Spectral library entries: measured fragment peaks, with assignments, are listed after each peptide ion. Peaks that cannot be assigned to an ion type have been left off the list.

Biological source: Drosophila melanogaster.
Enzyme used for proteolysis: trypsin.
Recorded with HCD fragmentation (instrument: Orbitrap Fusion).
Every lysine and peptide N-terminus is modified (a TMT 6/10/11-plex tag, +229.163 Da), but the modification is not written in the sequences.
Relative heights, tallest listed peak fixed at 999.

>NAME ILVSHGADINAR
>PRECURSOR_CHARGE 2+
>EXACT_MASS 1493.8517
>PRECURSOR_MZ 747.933
         m/z         Int.          Ion
======================================
     175.119          248           y1
     230.170          999    whole tag
     246.156           66           y2
     315.259          455           a1
     343.172           91       y3-NH3
     343.254          703           b1
     360.199           61           y3
     418.763          119         b6++
     428.343           86           a2
     454.281           65         b7++
     456.338          708           b2
     473.283          933           y4
     511.795          598         b8++
     527.412           78           a3
     555.406          413           b3
     625.359           96        b10++
     642.439          313           b4
     716.369          282           y7
     739.423           79   prec-NH3++
     751.504           69           a5
     779.498           82           b5
     836.520           60           b6
     853.427          241           y8
     940.458          575           y9
    1022.583          268           b8
    1039.528          386          y10
    1152.612          576          y11
Confidence in the match: secure

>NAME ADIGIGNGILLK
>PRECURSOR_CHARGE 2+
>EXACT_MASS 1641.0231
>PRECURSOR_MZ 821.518
         m/z         Int.          Ion
======================================
     230.170          792    whole tag
     273.212          119           a1
     301.206          157           b1
     376.275          596           y1
     416.233          999           b2
     489.358          346           y2
     501.322           68           a3
     529.317          241           b3
     586.338          449           b4
     602.442          339           y3
     671.427          167           a5
     699.422          268           b5
     756.443          108           b6
     772.547          159           y5
     812.512          100   prec-H2O++
     813.005          132   prec-NH3++
     870.486          136           b7
     886.590           81           y6
     927.508          330           b8
     943.611          311           y7
    1012.596          122           a9
    1040.591          281           b9
    1056.695           70           y8
    1113.716          220           y9
    1153.672          221          b10
    1226.800          136          y10
    1266.758          108          b11
    1341.826           70          y11
Confidence in the match: secure